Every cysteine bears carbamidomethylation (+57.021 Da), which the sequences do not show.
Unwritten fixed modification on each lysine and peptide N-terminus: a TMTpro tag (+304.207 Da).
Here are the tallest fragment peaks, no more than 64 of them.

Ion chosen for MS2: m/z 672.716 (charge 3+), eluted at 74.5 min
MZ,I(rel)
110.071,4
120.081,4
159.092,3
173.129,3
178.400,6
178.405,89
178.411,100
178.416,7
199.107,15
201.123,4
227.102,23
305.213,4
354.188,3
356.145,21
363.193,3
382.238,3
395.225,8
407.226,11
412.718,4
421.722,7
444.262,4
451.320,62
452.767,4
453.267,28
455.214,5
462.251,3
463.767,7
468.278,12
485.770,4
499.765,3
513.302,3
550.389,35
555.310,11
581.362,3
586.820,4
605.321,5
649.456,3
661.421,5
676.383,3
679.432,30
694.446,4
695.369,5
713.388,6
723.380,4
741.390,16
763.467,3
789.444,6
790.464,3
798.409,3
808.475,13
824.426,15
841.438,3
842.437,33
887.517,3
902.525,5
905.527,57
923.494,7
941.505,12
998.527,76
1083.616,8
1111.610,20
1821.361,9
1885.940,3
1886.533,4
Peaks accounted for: 451.32 [y1], 550.39 [y2], 679.43 [y3], 808.48 [y4], 905.53 [y5], 453.27 [y5²⁺], 468.28 [b1], 555.31 [b2], 741.39 [b3], 842.44 [b4], 941.51 [b5], 998.53 [b6], 1111.61 [b7], 661.42 [y3-H2O], 790.46 [y4-H2O], 887.52 [y5-H2O], 444.26 [y5-H2O²⁺], 723.38 [b3-H2O], 824.43 [b4-H2O], 923.49 [b5-H2O], 713.39 [a3], 1083.62 [a7], 173.13 [internal-TV-CO], 199.11 [internal-PE-CO], 201.12 [internal-TV], 227.10 [internal-PE], 356.15 [internal-PEE], 455.21 [internal-PEEV], 159.09 [Imm-W], 305.21 [whole tag]
Candidate sequences:
* YSWTVGLPEEVK [99%]
Modifications: only the fixed ones | Monoisotopic mass: 2015.1225 Da | Share of listed intensity explained: 62% | From protein: ADP-ribosylation factor-binding protein GGA1 (GGA1, Q9UJY5) | Species: Homo sapiens | Observed mass: 2015.126 Da

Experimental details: The material is from Homo sapiens. The sample: strain: HCT116; material: cell lysate; extract: soluble fraction after 48-58 °C heat gradient; multiplexed treatments: water control, O-acetyl-ADP-ribose, ADP-ribose, nicotinamide, NAD, AMP (1 mM each). The digestion used trypsin. Instrument used: Orbitrap Fusion Lumos. Fragmentation used: HCD.